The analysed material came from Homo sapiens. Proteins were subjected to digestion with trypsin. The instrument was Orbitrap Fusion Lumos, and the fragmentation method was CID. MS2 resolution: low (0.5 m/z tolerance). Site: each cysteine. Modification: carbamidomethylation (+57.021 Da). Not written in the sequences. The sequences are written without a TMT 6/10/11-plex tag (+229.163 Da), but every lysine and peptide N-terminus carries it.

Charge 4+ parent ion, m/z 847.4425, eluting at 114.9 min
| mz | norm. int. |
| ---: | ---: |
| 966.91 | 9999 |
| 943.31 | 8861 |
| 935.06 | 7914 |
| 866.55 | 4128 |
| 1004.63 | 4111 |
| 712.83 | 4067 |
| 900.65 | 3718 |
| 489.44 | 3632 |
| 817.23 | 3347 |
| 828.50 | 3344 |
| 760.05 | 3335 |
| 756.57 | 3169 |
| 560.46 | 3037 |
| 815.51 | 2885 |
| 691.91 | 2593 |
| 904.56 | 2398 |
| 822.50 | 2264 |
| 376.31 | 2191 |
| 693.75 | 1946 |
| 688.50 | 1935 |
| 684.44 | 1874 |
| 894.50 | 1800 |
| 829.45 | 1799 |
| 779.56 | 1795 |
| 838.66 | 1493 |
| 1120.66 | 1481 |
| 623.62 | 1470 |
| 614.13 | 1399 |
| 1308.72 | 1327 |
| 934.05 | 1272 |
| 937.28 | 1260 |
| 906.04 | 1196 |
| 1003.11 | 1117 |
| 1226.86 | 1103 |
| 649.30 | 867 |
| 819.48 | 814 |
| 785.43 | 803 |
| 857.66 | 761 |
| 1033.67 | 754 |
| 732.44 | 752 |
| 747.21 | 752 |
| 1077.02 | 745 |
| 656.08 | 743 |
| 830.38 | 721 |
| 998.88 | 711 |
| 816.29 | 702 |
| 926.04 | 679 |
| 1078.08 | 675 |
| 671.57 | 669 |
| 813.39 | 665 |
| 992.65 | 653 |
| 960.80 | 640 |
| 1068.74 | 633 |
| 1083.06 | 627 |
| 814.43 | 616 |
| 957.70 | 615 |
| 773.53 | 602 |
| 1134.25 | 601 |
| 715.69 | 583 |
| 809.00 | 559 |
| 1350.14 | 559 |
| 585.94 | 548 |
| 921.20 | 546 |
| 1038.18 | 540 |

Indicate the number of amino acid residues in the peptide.
26 residues long.

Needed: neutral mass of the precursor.
M = (m/z − 1.00728) × 4 = 3385.741 Da.

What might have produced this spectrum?
- PVPSYIQRPDYADHPLGMSESEQALK, 0.99

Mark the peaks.
- b24^3, 966.91
- b23^3, 943.31
- b14^2, 935.06
- b13^2, 866.55
- b25^3, 1004.63
- b17^3, 712.83
- b22^3, 900.65
- y2, 489.44
- y13^2, 828.50
- y12^2, 760.05
- b18^3, 756.57
- y3, 560.46
- b10^2, 691.91
- y6, 904.56
- y1, 376.31
- b16^3, 693.75
- y4, 688.50
- y8, 1120.66
- y10, 1308.72
- y16^2, 1003.11
- y13-H2O^2, 819.48
- y7, 1033.67
- b14-H2O^2, 926.04
- b17^2, 1068.74
- b18^2, 1134.25
- b12^2, 809.00
- b22^2, 1350.14
- b8^2, 585.94

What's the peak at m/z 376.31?
The ion observed at m/z 376.31 is y1. It represents the last residue (K), charge 1+.

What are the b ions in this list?
b8, b10, b12, b13, b14, b16, b17, b18, b22, b23, b24 and b25.